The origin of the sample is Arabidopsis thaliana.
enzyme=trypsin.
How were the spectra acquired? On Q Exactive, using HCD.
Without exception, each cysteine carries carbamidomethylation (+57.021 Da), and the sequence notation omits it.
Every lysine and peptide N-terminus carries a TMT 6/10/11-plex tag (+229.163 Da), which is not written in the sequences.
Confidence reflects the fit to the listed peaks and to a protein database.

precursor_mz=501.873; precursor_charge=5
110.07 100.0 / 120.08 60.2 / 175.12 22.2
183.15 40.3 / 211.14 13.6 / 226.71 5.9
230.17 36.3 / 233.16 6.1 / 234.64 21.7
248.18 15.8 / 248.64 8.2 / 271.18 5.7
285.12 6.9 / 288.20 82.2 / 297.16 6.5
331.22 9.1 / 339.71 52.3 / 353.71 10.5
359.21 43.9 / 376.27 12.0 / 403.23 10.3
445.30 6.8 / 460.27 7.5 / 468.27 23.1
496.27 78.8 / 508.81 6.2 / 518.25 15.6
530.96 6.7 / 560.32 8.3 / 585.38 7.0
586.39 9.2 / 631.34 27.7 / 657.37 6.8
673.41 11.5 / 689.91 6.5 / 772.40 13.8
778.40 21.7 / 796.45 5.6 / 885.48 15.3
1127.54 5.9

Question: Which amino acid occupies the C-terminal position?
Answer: It is arginine (R).

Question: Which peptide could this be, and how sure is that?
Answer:
- EHPIIDSKPDHFLDDLR (99%)

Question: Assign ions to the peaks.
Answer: 110.07 imm. H, 288.20 y2, 496.27 b2, 120.08 imm. F, 359.21 b1, 183.15 int. PI-CO, 230.17 whole tag, 631.34 y5, 468.27 a2, 175.12 y1, 778.40 y6, 518.25 y4, 211.14 int. PI, 673.41 int. IDSK, 353.71 b4 2+, 403.23 y3, 331.22 a1, 560.32 int. DSK, 248.64 b2 2+, 460.27 b8 3+, 445.30 int. SK, 657.37 int. DSKP, 530.96 b10 3+, 297.16 b3 2+, 689.91 b8 2+, 1127.54 y9, 271.18 y2-NH3